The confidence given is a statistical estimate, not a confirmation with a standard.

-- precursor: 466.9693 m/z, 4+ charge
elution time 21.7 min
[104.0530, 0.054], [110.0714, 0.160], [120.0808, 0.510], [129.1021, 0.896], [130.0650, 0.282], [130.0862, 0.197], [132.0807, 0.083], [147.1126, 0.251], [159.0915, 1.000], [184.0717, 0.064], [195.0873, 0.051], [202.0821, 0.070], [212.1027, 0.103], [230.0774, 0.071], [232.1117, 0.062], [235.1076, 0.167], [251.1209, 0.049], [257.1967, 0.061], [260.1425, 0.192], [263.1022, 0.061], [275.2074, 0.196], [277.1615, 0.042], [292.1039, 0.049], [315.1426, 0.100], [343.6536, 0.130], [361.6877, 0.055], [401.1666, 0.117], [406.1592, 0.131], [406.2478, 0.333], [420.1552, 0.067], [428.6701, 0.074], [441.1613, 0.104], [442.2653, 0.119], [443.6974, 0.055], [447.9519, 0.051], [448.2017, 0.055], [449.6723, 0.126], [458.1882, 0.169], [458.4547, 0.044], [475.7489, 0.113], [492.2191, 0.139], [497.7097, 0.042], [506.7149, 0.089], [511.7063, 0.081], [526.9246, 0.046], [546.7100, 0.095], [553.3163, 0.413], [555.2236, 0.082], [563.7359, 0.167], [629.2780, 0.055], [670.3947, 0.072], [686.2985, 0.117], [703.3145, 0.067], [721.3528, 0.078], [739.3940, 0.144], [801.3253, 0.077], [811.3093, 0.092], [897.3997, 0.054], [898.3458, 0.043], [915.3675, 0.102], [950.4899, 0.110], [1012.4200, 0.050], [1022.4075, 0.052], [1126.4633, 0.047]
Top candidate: NDGHYRGDPNWFMKK, 99%
Elemental formula: C83H117N25O23S
Calculated monoisotopic mass: 1863.8475 Da
Species: Homo sapiens
Measured neutral mass: 1863.848 Da
Order taken from the database: N1-D2, Y5-D8
Ion assignments:
- 104.05: Imm-M
- 110.07: Imm-H
- 120.08: Imm-F
- 129.10: y1-18
- 130.09: y1-17
- 147.11: y1
- 159.09: Imm-W
- 195.09: internal GH
- 202.08: a2
- 212.10: internal PN
- 230.08: b2
- 257.20: y2-18
- 260.14: internal MK
- 275.21: y2
- 277.16: y4(2+)
- 361.69: y5-17(2+)
- 406.25: y3
- 449.67: b8-17(2+)
- 458.19: b8(2+)
- 475.75: y7(2+)
- 492.22: internal YRGD
- 497.71: b9-18(2+)
- 506.71: b9(2+)
- 526.92: y12(3+)
- 553.32: y4
- 555.22: b10-17(2+)
- 563.74: b10(2+)
- 721.35: y11(2+)
- 739.39: y5
- 898.35: b8-17
- 915.37: b8
- 950.49: y7
- 1012.42: b9
- 1126.46: b10

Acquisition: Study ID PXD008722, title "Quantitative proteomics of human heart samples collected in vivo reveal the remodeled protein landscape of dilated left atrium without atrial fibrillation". The material is from Homo sapiens. Recorded for this sample: material: right atrium biopsy; clinical group: mitral valve regurgitation; fraction: 8. Proteins were subjected to digestion with trypsin. MS/MS on Q Exactive, fragmentation by HCD.